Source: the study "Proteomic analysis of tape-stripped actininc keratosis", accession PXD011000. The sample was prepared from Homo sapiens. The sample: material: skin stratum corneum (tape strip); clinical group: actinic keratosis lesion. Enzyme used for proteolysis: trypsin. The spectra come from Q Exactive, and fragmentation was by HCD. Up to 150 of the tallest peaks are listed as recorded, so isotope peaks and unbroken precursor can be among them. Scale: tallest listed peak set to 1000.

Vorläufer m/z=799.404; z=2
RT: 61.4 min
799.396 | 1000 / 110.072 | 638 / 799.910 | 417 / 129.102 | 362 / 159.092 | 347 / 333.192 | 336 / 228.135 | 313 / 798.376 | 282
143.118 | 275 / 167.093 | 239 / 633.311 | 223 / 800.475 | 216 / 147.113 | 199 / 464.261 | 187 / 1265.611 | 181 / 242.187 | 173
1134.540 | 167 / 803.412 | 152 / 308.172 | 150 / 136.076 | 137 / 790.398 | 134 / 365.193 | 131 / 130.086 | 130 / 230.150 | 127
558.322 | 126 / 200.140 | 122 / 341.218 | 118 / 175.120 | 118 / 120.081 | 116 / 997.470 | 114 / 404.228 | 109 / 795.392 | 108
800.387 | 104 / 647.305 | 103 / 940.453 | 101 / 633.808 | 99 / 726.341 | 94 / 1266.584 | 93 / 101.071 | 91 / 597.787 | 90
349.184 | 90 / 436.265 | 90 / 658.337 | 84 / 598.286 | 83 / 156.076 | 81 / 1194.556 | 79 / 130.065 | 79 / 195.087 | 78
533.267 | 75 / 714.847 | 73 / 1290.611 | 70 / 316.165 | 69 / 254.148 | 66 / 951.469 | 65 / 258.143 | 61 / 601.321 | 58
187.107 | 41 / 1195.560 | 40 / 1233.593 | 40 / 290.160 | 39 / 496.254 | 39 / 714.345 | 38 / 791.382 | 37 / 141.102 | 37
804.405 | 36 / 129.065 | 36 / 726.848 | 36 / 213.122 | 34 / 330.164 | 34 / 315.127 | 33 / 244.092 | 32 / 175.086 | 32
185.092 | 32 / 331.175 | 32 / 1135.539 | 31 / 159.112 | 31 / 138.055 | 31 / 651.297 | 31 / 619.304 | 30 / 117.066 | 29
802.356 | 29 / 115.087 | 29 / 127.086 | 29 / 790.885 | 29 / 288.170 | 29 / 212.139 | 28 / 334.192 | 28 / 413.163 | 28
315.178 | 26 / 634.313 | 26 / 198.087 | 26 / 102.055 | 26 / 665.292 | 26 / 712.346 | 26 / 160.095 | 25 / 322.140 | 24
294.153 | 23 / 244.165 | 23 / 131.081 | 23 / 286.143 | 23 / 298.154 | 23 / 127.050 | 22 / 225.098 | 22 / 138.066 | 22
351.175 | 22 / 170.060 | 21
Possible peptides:
1. LGHGVH[+57.0215]HGVNEAWK (confidence 60%)
2. LGHGVHH[+57.0215]GVNEAWK (confidence 15%)
The peaks do not settle the modification site.
Neutral mass: 1596.793 Da
Peak annotations (best match): 799.396 = parent++; 110.072 = imm. H; 129.102 = y1-H2O; 159.092 = imm. W; 333.192 = y2; 143.118 = a2; 167.093 = internal-GH-CO; 633.311 = b12++; 147.113 = y1; 464.261 = b5; 1265.611 = b12; 1134.540 = y9; 803.412 = y7; 308.172 = b3; 790.398 = parent-H2O++; 365.193 = b4; 130.086 = y1-NH3; 404.228 = y3; 795.392 = b7; 647.305 = y5; 940.453 = y8; 633.808 = b12++ M+1; 726.341 = b13++; 597.787 = b11++; 436.265 = a5; 658.337 = b6; 598.286 = b11++ M+1; 1194.556 = b11; 195.087 = internal-GH; 533.267 = y4; 1290.611 = y11; 316.165 = y2-NH3; 951.469 = b9; 1195.560 = b11 M+1; 1233.593 = y10; 290.160 = b3-H2O; 714.345 = y12++; 791.382 = parent-NH3++ M+1; 726.848 = b13++ M+1; 315.127 = internal-NEA; 244.092 = internal-NE; 1135.539 = y9 M+1; 790.885 = parent-NH3++; 315.178 = y2-H2O; 634.313 = b12++ M+2; 102.055 = imm. E; 160.095 = imm. W M+1; 294.153 = internal-VH[+57.0215]; 351.175 = internal-GVH[+57.0215]